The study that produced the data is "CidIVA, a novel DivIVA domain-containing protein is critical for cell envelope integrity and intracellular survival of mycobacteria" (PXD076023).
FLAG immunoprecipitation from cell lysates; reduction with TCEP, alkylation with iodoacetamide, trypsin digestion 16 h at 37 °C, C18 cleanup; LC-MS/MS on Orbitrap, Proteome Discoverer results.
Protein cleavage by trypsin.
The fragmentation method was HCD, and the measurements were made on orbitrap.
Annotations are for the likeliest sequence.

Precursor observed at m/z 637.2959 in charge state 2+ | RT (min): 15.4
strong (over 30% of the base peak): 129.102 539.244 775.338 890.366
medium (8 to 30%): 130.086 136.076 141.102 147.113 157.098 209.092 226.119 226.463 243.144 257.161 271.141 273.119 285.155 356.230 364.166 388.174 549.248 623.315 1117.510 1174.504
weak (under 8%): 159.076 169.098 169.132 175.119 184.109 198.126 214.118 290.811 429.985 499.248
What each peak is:
147.113  y1 +K
364.166  y3 +C(cam)G
549.248  y5 +NA
775.338  y7 +PE
388.174  y7^2
890.366  y8 +D
1117.510  y11 +GGI
1174.504  y12 +G
157.098  b2 +VG
214.118  b3 +G
271.141  b4 +G
499.248  b6 +ID
130.086  y1-NH3
129.102  a2
243.144  a4
285.155  int GGGI
Peptide candidates: {"VGGGIDPENAC(cam)GK": "firm, 99%"}
PTMs: carbamidomethylation on C11 | Molecular formula: C51H84N16O20S | Monoisotopic mass: 1272.5769 Da | Share of listed intensity explained: 61% | Cleavages seen: 9 of 12 | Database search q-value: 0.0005 | Precursor neutral mass: 1272.577 Da